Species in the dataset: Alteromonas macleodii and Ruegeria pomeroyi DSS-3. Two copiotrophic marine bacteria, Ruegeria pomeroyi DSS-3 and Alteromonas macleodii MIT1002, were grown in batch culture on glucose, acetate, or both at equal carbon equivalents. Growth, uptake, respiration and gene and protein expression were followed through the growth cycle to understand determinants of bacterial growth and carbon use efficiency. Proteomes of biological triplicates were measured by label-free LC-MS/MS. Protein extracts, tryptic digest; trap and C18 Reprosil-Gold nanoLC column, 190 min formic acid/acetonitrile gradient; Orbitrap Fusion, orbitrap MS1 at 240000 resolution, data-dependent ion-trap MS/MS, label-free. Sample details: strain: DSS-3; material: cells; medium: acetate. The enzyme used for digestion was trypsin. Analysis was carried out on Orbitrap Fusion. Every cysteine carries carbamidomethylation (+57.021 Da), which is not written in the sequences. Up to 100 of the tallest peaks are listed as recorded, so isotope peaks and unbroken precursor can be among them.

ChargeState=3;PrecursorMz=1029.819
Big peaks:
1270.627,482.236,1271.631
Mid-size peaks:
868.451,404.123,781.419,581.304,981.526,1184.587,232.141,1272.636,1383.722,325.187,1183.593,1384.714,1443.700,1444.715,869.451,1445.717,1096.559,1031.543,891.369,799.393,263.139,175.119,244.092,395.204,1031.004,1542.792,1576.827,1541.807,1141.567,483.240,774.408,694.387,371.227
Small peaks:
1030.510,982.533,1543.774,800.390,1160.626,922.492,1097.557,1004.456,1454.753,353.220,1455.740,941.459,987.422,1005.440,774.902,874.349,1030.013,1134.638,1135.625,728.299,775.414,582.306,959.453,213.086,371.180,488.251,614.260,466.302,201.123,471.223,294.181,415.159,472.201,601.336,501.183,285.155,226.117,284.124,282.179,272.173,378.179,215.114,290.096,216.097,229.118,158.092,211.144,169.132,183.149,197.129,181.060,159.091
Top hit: NECPLNYIQNDGQSAISSDLSSLVSYGR
Conf.: very strong
Modified residues: only the fixed ones
Chemical formula: C129H203N37O49S
Bonds covered: 21 of 27
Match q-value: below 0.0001
Protein: Glutamine--fructose-6-phosphate aminotransferase [isomerizing] (glmS, Q5LL87)
Taxon: Ruegeria pomeroyi
Stretches of unproven order: N1-E2, Q9-S14
Annotated peaks:
* 158.092 = y1-NH3
* 175.119 = y1
* 183.149 = internal PL-CO
* 201.123 = internal IS
* 211.144 = internal PL
* 215.114 = y2-NH3
* 216.097 = a2
* 229.118 = internal DL
* 232.141 = y2
* 244.092 = b2
* 290.096 = internal SSD
* 325.187 = internal PLN
* 378.179 = y3-NH3
* 395.204 = y3
* 404.123 = b3
* 415.159 = internal QNDG
* 471.223 = internal IQND
* 482.236 = y4
* 483.240 = y4 isotope
* 488.251 = internal PLNY
* 501.183 = b4
* 581.304 = y5
* 582.306 = y5 isotope
* 601.336 = internal PLNYI
* 614.260 = b5
* 694.387 = y6
* 728.299 = b6
* 781.419 = y7
* 868.451 = y8
* 869.451 = y8 isotope
* 874.349 = b7-NH3
* 891.369 = b7
* 981.526 = y9
* 982.533 = y9 isotope
* 987.422 = b8-NH3
* 1004.456 = b8
* 1096.559 = y10
* 1097.557 = y10 isotope
* 1183.593 = y11
* 1184.587 = y11 isotope
* 1270.627 = y12
* 1271.631 = y12 isotope
* 1272.636 = y12 2nd isotope
* 1383.722 = y13
* 1384.714 = y13 isotope
* 1454.753 = y14